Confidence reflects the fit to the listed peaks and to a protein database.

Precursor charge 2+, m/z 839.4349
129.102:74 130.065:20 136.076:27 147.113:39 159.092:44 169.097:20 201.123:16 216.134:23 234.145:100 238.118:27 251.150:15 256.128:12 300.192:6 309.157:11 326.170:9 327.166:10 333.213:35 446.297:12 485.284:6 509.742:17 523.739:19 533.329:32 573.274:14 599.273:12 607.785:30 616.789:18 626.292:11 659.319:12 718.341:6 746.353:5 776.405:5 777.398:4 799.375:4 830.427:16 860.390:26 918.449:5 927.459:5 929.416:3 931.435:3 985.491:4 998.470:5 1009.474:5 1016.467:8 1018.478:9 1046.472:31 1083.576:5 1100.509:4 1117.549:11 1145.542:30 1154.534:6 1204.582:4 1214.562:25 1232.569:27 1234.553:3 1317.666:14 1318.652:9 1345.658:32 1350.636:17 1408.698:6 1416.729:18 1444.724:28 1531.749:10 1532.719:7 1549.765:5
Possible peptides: {"LREMESNWVSLVSK": "very strong"}
PTMs: none; Elemental formula: C73H120N20O23S; Calculated monoisotopic mass: 1676.8556 Da; Error: -0.2 ppm; Intensity explained: 71%; From protein: Pre-mRNA-splicing factor SPF27 (Bcas2, Q9D287); Position in protein: 178-191; Stretches of unproven order: L1-E5
Peak assignments:
129.102 74 y1-H2O
130.065 20 n/a
136.076 27 n/a
147.113 39 y1
159.092 44 W immonium
169.097 20 n/a
201.123 16 int(SL)
216.134 23 y2-H2O
234.145 100 y2
238.118 27 n/a
251.150 15 n/a
256.128 12 n/a
300.192 6 int(VSL)
309.157 11 n/a
326.170 9 n/a
327.166 10 n/a
333.213 35 y3
446.297 12 y4
485.284 6 n/a
509.742 17 n/a
523.739 19 b8++
533.329 32 y5
573.274 14 b9++
599.273 12 n/a
607.785 30 b10-H2O++
616.789 18 b10++
626.292 11 n/a
659.319 12 b5
718.341 6 n/a
746.353 5 b6
776.405 5 n/a
777.398 4 n/a
799.375 4 n/a
830.427 16 p-H2O++
860.390 26 b7
918.449 5 n/a
927.459 5 n/a
929.416 3 n/a
931.435 3 n/a
985.491 4 n/a
998.470 5 n/a
1009.474 5 n/a
1016.467 8 n/a
1018.478 9 a8
1046.472 31 b8
1083.576 5 n/a
1100.509 4 n/a
1117.549 11 a9
1145.542 30 b9
1154.534 6 n/a
1204.582 4 a10
1214.562 25 b10-H2O
1232.569 27 b10
1234.553 3 n/a
1317.666 14 a11
1318.652 9 n/a
1345.658 32 b11
1350.636 17 n/a
1408.698 6 n/a
1416.729 18 a12
1444.724 28 b12
1531.749 10 b13
1532.719 7 n/a
1549.765 5 n/a

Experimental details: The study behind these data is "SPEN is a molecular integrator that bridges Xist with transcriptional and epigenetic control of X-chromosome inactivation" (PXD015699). Species of origin: Mus musculus. Conditions of this sample: material: nuclear extract; extract: GFP-trap immunoprecipitate. Digestion was done with trypsin. The fragmentation method was HCD, and the measurements were made on Q Exactive HF-X.